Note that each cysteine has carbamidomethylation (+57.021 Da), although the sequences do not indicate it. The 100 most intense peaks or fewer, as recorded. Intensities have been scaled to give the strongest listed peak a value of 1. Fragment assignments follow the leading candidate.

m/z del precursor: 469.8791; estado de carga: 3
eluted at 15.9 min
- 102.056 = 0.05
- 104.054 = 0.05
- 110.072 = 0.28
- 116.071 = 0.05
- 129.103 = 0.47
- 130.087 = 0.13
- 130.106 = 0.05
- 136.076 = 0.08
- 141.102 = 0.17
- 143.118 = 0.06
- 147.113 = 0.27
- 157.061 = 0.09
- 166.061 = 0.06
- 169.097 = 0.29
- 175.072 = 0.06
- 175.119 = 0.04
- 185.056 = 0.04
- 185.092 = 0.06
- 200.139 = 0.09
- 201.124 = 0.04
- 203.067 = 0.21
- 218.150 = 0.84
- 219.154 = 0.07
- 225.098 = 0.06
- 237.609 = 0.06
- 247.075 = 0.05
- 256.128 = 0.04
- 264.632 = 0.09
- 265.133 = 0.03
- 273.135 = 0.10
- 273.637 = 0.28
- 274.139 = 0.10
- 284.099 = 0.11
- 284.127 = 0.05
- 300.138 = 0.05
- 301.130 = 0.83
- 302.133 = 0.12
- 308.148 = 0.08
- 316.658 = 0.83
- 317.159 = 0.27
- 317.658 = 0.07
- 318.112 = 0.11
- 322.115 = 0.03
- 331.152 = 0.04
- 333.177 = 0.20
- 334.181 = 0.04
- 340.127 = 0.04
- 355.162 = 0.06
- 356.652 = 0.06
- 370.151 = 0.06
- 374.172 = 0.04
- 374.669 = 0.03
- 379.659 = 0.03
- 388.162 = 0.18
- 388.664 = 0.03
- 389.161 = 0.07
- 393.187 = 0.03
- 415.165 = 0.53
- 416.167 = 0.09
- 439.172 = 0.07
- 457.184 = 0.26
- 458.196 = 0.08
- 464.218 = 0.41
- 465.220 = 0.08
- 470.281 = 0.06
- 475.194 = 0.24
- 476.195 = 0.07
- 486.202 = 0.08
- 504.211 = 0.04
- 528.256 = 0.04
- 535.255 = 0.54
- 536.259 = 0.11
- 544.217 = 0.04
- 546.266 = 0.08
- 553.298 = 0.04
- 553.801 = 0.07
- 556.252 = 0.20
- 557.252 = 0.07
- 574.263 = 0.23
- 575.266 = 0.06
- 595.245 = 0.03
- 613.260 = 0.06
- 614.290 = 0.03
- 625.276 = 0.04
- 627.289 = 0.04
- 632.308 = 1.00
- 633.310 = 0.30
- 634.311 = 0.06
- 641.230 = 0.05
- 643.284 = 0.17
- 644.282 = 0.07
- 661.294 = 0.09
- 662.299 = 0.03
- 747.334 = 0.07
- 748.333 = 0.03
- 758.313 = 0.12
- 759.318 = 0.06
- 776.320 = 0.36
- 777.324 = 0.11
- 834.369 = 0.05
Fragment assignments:
104.05 → imm M
110.07 → imm H
129.10 → y1-H2O
130.09 → y1-NH3
130.11 → y1-H2O M+1
136.08 → imm Y
141.10 → internal PA-CO
147.11 → y1
157.06 → internal SS-H2O
169.10 → internal PA
175.07 → internal SS
185.06 → internal SD-H2O
200.14 → y2-H2O
201.12 → y2-NH3
203.07 → internal SD
218.15 → y2
219.15 → y2 M+1
225.10 → internal HS
247.08 → internal MD
256.13 → internal SSV-H2O
273.14 → a2
274.14 → internal SSV
284.13 → internal DPA
300.14 → internal PAM
301.13 → b2
302.13 → internal VSD
316.66 → y6 2+
317.16 → y6 2+ M+1
317.66 → y6 2+ M+2
318.11 → internal AMD
331.15 → b6 2+
333.18 → y3
334.18 → y3 M+1
370.15 → b3-H2O
374.17 → y7 2+
374.67 → y7 2+ M+1
379.66 → b7-H2O 2+
388.16 → b3
389.16 → internal SVSD
415.17 → internal DPAM
416.17 → internal DPAM M+1
457.18 → b4-H2O
464.22 → y4
465.22 → y4 M+1
475.19 → b4
476.20 → b4 M+1
486.20 → internal PAMDA
535.26 → y5
536.26 → y5 M+1
546.27 → a5
556.25 → b5-H2O
557.25 → b5-H2O M+1
574.26 → b5
575.27 → b5 M+1
632.31 → y6
633.31 → y6 M+1
634.31 → y6 M+2
643.28 → b6-H2O
644.28 → b6-H2O M+1
661.29 → b6
662.30 → b6 M+1
747.33 → y7
748.33 → a7
758.31 → b7-H2O
759.32 → b7-H2O M+1
776.32 → b7
777.32 → b7 M+1
834.37 → y8
Leading candidate: YHSSVSDPAMDAK
Confidence: 99%
Also possible: n/a
Modifications: none | Molecular formula: C59H90N16O22S | Theoretical neutral mass: 1406.6136 Da | Mass error: +1.3 ppm | Intensity explained: 86% | Protein: 2-oxoglutarate dehydrogenase E1 component (sucA, A0A6L9JM94) | Protein positions: 76-88 | Organism: Photorhabdus laumondii

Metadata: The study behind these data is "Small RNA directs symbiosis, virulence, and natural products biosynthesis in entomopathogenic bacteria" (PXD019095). Species: Photorhabdus laumondii. The peptides result from digestion with trypsin. Instrument: Q Exactive.